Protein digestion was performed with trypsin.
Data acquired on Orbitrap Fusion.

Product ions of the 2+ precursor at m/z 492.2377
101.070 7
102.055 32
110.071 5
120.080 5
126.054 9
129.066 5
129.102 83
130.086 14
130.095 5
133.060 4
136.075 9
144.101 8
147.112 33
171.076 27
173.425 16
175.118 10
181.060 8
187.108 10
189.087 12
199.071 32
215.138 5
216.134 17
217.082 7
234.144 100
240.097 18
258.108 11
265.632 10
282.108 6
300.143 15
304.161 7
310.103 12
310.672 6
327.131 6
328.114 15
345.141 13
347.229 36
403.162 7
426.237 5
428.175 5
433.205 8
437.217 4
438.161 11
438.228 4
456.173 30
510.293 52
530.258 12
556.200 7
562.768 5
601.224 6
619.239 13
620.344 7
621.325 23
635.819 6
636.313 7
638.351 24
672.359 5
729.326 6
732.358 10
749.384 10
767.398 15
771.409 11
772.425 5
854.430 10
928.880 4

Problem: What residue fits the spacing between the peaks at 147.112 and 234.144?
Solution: Measured gap 87.032 versus residue mass 87.032: a match to serine (S).

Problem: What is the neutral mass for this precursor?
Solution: That works out to 982.461 Da: (m/z − 1.00728) × 2.

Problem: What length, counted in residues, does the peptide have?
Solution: It has 8 residues.

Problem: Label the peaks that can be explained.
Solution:
m/z 234.144: y2
m/z 129.102: y1-H2O
m/z 510.293: y4
m/z 347.229: y3
m/z 147.112: y1
m/z 199.071: b2-H2O
m/z 102.055: a1
m/z 456.173: b4-H2O
m/z 638.351: y5
m/z 621.325: y5-NH3
m/z 240.097: EQ-H2O internal
m/z 216.134: y2-H2O
m/z 328.114: b3-H2O
m/z 767.398: y6
m/z 130.086: y1-NH3
m/z 345.141: SEQ internal
m/z 619.239: b5-H2O
m/z 189.087: a2
m/z 258.108: EQ internal
m/z 749.384: y6-H2O
m/z 854.430: y7
m/z 136.075: Imm-Y
m/z 217.082: b2
m/z 620.344: y5-H2O
m/z 101.070: Imm-Q
m/z 327.131: SEQ-H2O internal
m/z 310.672: y5-H2O 2+

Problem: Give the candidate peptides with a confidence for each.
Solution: ESEQYISK
Certainty: 99%